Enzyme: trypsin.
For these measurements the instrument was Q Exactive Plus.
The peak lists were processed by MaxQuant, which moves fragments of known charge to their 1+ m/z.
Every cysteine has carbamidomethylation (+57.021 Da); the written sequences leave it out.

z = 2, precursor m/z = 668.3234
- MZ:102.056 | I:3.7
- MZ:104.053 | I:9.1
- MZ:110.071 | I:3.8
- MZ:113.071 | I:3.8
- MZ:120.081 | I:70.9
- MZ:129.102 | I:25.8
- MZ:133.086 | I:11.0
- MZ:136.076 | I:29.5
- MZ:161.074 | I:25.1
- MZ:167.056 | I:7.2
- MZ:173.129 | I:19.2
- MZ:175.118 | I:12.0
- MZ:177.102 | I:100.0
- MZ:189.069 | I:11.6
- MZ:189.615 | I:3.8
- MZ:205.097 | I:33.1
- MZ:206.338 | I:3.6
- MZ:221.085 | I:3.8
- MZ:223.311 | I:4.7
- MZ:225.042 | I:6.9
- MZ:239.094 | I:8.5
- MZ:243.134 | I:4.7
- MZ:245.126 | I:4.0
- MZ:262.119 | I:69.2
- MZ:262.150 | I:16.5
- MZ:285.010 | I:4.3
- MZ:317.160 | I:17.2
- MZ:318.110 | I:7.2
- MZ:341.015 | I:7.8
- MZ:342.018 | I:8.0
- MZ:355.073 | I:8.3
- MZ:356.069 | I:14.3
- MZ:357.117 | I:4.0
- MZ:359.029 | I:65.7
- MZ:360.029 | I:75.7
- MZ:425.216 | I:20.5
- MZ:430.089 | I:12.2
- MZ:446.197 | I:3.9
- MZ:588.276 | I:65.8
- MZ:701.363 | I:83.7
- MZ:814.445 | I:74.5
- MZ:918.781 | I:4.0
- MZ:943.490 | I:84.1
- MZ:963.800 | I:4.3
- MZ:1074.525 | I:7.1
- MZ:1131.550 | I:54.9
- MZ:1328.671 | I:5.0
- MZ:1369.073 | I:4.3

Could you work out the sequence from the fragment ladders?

Precursor record: m/z 668.3234 | charge 2+ | neutral mass 1334.632 Da.

y series read C-terminus first; origin at water plus a proton (19.018):
y1 175.118: +156.100 = R
y2 262.150: +87.032 = S
y3 425.216: +163.066 = Y
y4 588.276: +163.060 = Y
y5 701.363: +113.087 = L/I
y6 814.445: +113.082 = L/I
y7 943.490: +129.045 = E
y8 1074.525: +131.035 = M
y9 1131.550: +57.025 = G
Spacing between the final y ion and MH+: 204.09 = possibly F + G (order not shown)

Beginning at a proton (1.007), read the b ions from the N-terminus:
b2 205.097: +204.090 = possibly F + G (order not shown)
b3 262.119: +57.022 = G

The steps fix <204.090>GMELLYYSR, where a mass stands for residues that they leave open. L is written for L/I.

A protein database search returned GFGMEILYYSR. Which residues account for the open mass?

GF accounts for the 204.090 gap (calc. 204.090).
Calculated mass 1334.633 Da; observed 1334.632 Da.

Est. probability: 0.99
Fragment annotation:
177.102	a2
943.490	y7
701.363	y5
814.445	y6
120.081	Imm-F
262.119	b3
588.276	y4
1131.550	y9
205.097	b2
136.076	Imm-Y
161.074	int. GM-CO
425.216	y3
262.150	y2
175.118	y1
189.069	int. GM
104.053	Imm-M
318.110	int. GME
1074.525	y8
243.134	int. EI
245.126	y2-NH3
102.056	Imm-E